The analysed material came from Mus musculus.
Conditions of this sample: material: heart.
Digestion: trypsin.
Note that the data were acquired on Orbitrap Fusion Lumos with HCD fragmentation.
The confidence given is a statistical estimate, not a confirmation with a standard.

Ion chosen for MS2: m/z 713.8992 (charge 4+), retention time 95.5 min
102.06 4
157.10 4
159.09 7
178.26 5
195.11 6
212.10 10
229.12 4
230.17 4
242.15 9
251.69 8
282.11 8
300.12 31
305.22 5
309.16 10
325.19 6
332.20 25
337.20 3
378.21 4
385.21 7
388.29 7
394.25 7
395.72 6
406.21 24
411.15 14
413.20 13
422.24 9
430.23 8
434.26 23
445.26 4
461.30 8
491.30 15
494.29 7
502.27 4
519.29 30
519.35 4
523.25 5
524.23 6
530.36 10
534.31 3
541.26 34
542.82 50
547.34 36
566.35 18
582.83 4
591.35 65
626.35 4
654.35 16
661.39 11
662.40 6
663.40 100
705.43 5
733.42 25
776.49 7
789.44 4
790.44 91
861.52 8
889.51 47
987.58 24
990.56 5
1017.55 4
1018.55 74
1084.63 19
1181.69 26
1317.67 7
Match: [TMTpro]-EIWGVEPSDLQIPPPNLPK[TMTpro]D
How sure: 99%
Chemical formula: C119[13C]14H208N26[15N]4O38
Precursor mass error: +2.1 ppm
Matched intensity: 87%
Bonds covered: 13 of 19
Protein match: Glycogen phosphorylase, brain form (Pygb, Q8CI94)
Position in protein: 824-843
Measured neutral mass: 2851.568 Da
Order not fixed by the main ion series: P7-D9, L10-I12, P15-N16, K19-D20
Assignments:
102.06 4 immonium E
157.10 4 GV internal
159.09 7 immonium W
178.26 5 none
195.11 6 PP internal
212.10 10 PN internal
229.12 4 VE internal
230.17 4 none
242.15 9 LQ internal
251.69 8 none
282.11 8 PSD-H2O internal
300.12 31 PSD internal
305.22 5 tag ion
309.16 10 PPN internal
325.19 6 PNL internal
332.20 25 y3^2
337.20 3 none
378.21 4 none
385.21 7 none
388.29 7 none
394.25 7 none
395.72 6 none
406.21 24 PPPN internal
411.15 14 none
413.20 13 VEPS internal
422.24 9 PPNL internal
430.23 8 none
434.26 23 b1
445.26 4 none
461.30 8 none
491.30 15 none
494.29 7 y6^2
502.27 4 none
519.29 30 PPPNL internal
519.35 4 a2
523.25 5 none
524.23 6 none
530.36 10 PK[TMTpro] internal
534.31 3 y7-NH3^2
541.26 34 PSDLQ internal
542.82 50 y7^2
547.34 36 b2
566.35 18 y2
582.83 4 y8-NH3^2
591.35 65 y8^2
626.35 4 none
654.35 16 PSDLQI internal
661.39 11 none
662.40 6 none
663.40 100 y3
705.43 5 a3
733.42 25 b3
776.49 7 y4
789.44 4 none
790.44 91 b4
861.52 8 a5
889.51 47 b5
987.58 24 y6
990.56 5 a6
1017.55 4 none
1018.55 74 b6
1084.63 19 y7
1181.69 26 y8
1317.67 7 b9